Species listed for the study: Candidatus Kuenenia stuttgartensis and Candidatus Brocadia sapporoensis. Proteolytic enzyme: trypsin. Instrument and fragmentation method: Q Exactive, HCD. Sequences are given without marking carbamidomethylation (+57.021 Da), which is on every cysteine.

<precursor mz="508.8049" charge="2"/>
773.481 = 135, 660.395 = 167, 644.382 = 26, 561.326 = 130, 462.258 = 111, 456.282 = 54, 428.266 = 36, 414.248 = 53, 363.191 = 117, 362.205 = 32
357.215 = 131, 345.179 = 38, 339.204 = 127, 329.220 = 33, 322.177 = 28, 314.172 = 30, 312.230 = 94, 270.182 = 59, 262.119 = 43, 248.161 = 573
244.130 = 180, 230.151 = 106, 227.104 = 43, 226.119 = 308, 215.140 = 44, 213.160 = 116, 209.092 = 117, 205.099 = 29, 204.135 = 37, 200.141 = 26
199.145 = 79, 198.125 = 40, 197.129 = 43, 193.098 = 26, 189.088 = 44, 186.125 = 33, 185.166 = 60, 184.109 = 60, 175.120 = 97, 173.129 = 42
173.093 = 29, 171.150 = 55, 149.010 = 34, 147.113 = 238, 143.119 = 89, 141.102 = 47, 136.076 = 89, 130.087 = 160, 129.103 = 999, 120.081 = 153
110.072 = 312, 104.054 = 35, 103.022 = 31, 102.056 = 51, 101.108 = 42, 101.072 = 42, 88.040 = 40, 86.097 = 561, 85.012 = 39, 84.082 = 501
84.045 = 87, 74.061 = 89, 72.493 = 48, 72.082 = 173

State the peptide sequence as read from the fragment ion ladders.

Neutral precursor mass: 1015.595 Da, from m/z 508.8049 at charge 2+.

y ladder as read from the C-terminus, with water plus a proton (19.018) as the base:
y1 147.113: +128.095 = K
y2 248.161: +101.048 = T
y3 363.191: +115.030 = D
y4 462.258: +99.067 = V
y5 561.326: +99.068 = V
y6 660.395: +99.069 = V
y7 773.481: +113.086 = L/I
Whole peptide (MH+) minus the last y ion: 243.12 = a gap that could be D + K, or R + S

In the b series, reading runs from the N-terminus and begins at a proton (1.007):
b2 244.130: +243.123 = a gap that could be D + K, or R + S
b3 357.215: +113.085 = L/I
b4 456.282: +99.067 = V

Together the steps give [gap 243.123]LVVVDTK, with each open stretch written as its mass. Read L as L or I.

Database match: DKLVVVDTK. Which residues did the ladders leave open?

243.123 = DK (calculated 243.122)
Whole peptide: calculated 1015.591 Da, measured 1015.595.

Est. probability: 0.99
Interpreted peaks: 147.113 (y1) | 248.161 (y2) | 363.191 (y3) | 462.258 (y4) | 561.326 (y5) | 660.395 (y6) | 773.481 (y7) | 244.130 (b2) | 357.215 (b3) | 456.282 (b4) | 129.103 (y1-H2O) | 130.087 (y1-NH3) | 230.151 (y2-H2O) | 345.179 (y3-H2O) | 226.119 (b2-H2O) | 227.104 (b2-NH3) | 339.204 (b3-H2O) | 88.040 (a1) | 329.220 (a3) | 171.150 (internal-VV-CO) | 185.166 (internal-LV-CO) | 199.145 (internal-VV) | 213.160 (internal-LV) | 312.230 (internal-LVV) | 314.172 (internal-VVD) | 72.082 (V immonium) | 74.061 (T immonium) | 84.082 (K-NH3 immonium) | 86.097 (L/I immonium) | 101.108 (K immonium)